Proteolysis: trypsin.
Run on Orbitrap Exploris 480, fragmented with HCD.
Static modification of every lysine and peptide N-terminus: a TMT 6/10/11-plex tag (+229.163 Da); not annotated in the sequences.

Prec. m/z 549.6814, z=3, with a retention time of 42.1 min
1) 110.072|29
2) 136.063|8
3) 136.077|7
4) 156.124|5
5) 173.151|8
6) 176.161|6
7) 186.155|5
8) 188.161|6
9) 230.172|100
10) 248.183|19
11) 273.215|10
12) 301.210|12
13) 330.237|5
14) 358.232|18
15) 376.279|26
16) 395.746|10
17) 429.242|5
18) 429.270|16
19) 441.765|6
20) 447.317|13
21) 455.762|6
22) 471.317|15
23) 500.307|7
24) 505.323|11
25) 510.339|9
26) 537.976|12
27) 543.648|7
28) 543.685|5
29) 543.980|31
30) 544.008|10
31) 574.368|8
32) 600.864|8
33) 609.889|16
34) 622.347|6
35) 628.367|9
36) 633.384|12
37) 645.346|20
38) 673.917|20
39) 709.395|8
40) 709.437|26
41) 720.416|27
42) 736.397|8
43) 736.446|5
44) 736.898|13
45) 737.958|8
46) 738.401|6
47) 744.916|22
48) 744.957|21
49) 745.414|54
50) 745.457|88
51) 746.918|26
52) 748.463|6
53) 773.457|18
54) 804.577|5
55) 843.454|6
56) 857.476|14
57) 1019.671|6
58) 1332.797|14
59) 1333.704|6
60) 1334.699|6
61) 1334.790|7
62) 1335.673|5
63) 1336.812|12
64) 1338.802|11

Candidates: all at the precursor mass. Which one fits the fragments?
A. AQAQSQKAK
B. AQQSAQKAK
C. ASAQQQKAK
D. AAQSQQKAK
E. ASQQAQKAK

(A)

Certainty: near certain
Peaks accounted for:
m/z 230.172: tag ion
m/z 273.215: a1
m/z 301.210: b1
m/z 376.279: y1
m/z 429.270: b2
m/z 447.317: y2
m/z 500.307: b3
m/z 510.339: y5²⁺
m/z 544.008: parent-NH3³⁺
m/z 574.368: y6²⁺
m/z 600.864: b7²⁺
m/z 609.889: y7²⁺
m/z 628.367: b4
m/z 673.917: y8²⁺
m/z 804.577: y3
m/z 843.454: b6
m/z 1019.671: y5